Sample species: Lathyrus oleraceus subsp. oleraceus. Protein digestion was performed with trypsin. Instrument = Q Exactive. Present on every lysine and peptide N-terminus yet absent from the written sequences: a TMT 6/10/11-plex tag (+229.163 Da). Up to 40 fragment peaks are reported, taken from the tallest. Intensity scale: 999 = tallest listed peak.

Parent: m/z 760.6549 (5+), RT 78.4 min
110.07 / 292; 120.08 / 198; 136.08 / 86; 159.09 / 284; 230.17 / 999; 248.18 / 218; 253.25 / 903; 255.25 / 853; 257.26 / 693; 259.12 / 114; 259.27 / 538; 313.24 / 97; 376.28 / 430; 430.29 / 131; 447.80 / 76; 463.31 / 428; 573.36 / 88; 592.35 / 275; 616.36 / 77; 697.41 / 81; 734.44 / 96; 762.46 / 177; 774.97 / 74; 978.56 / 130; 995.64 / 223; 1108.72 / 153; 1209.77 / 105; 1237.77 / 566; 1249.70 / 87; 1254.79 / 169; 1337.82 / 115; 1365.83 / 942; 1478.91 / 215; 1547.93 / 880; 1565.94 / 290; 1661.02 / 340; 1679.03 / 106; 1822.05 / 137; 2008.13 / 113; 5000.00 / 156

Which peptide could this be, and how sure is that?
KHGLTLEQLSLLWSQKPATFAGLESK [near certain, 99%]

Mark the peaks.
y1 = 376.28, y2 = 463.31, y3 = 592.35, y5 = 762.46, y10 = 1249.70, y13 = 1822.05, y14 = 2008.13, b4++ = 447.80, b5 = 995.64, b6 = 1108.72, b7 = 1237.77, b8 = 1365.83, b9 = 1478.91, b10 = 1565.94, b11 = 1679.03, b11-H2O = 1661.02, a7 = 1209.77, internal SQK = 573.36, imm. H = 110.07, imm. F = 120.08, imm. W = 159.09, intact tag = 230.17

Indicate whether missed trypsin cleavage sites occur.
The missed-cleavage count is 1, with no cut after K1.

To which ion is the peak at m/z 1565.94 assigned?
Ion b10 is the peak at m/z 1565.94: the first 10 residues (KHGLTLEQLS), charge 1+.

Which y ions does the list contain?
y1, y2, y3, y5, y10, y13 and y14.

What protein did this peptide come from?
allantoinase (KIW84_015483, A0A9D5H0T8, Pisum sativum), residues 411 to 436.